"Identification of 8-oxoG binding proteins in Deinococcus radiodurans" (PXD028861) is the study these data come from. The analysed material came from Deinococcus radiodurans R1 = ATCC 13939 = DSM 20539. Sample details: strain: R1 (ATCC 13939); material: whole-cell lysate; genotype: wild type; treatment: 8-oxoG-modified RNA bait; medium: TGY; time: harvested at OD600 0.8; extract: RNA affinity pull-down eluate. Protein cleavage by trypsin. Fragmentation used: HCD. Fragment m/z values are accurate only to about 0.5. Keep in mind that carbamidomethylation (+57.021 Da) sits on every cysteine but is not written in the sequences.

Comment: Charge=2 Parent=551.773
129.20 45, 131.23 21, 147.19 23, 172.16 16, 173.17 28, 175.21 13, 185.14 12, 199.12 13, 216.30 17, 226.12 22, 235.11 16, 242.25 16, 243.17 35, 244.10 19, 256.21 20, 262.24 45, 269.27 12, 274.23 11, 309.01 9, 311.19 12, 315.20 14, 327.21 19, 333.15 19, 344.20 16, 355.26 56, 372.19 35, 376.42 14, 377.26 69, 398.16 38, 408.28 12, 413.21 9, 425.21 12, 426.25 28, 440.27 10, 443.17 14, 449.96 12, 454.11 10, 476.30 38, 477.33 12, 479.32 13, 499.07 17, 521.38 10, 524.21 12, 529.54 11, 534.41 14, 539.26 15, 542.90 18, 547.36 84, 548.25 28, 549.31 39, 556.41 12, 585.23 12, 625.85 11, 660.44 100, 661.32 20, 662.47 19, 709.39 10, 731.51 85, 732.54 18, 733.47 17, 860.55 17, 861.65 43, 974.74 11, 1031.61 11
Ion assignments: 147.19 (y1 +K), 262.24 (y2 +D), 377.26 (y3 +D), 476.30 (y4 +V), 547.36 (y5 +A), 274.23 (y5^2), 660.44 (y6 +L), 731.51 (y7 +A), 860.55 (y8 +E), 1031.61 (y10 +GN), 243.17 (b3 +AGN), 372.19 (b4 +E), 443.17 (b5 +A), 556.41 (b6 +L), 226.12 (b3-NH3), 355.26 (b4-NH3), 425.21 (b5-H2O), 426.25 (b5-NH3), 539.26 (b6-NH3), 709.39 (b8-NH3), 344.20 (a4), 129.20 (b2 or y1-H2O), 542.90 (parent-H2O^2), 477.33 (y4 13C), 548.25 (y5 13C), 661.32 (y6 13C), 732.54 (y7 13C)
ID: AGNEALAVDDK
Confidence: high, 99%
Mods: none; Formula: C45H75N13O19; Monoisotopic mass: 1101.5302 Da; Backbone bonds with an ion: 9 of 10; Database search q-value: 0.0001; Taxon: Deinococcus radiodurans; Residues whose order the peaks leave open: G2-N3